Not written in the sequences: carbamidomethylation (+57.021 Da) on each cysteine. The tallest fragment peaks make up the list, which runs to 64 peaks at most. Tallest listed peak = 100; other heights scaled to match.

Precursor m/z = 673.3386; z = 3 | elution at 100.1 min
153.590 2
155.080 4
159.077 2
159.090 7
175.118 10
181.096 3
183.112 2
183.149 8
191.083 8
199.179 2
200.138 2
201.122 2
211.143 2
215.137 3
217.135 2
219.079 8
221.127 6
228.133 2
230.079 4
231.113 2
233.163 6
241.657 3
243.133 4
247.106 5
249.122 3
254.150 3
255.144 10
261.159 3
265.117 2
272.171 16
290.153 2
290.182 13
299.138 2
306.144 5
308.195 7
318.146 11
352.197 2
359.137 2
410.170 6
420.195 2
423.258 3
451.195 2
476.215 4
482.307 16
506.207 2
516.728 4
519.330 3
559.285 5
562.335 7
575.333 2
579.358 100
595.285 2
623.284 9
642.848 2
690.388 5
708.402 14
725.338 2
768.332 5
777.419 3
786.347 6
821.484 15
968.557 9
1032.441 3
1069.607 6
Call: M[+15.9949]AVSAFYYTFLEPPIPR [99%]
Chemical formula: C97H140N20O25S; Calculated mass: 2017.0019 Da; Explained intensity: 84%; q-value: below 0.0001; Organism: Nitrospira moscoviensis; Neutral mass: 2016.994 Da; Stretches of unproven order: M1-A2, S4-A5, P14-I15
Explained peaks: 579.358 = y5, 482.307 = y4, 272.171 = y2, 821.484 = y7, 708.402 = y6, 290.182 = y5^2, 318.146 = b3, 175.118 = y1, 255.144 = y2-NH3, 968.557 = y8, 623.284 = b6, 219.079 = b2, 183.149 = int(PI-CO), 191.083 = a2, 562.335 = y5-NH3, 308.195 = int(PPI), 786.347 = b7, 1069.607 = y9, 233.163 = int(FL-CO), 221.127 = int(TF-CO), 306.144 = int(SAF), 247.106 = int(YT-H2O), 768.332 = b7-H2O, 559.285 = b6-CH4SO, 690.388 = y6-H2O, 243.133 = int(LE), 155.080 = b2-CH4SO, 476.215 = b5, 249.122 = int(TF), 1032.441 = b9-H2O, 241.657 = y4^2, 261.159 = int(FL), 254.150 = b3-CH4SO, 215.137 = int(LE-CO), 211.143 = int(PI), 159.077 = int(SA), 231.113 = int(TF-H2O), 290.153 = a3, 265.117 = int(YT), 595.285 = a6

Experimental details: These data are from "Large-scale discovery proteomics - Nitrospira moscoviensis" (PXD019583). Biological source: Nitrospira moscoviensis. Recorded for this sample: run type: fraction series; strain: M-1; genome: NZ_CP011801.1; material: cells; medium: NOB mineral salts medium with nitrite; setting: membrane bioreactor, steady state; extract: soluble protein fraction, high pH reversed-phase fractionated; fraction: high pH fraction 8. Enzyme: trypsin. For these measurements the instrument was Q Exactive.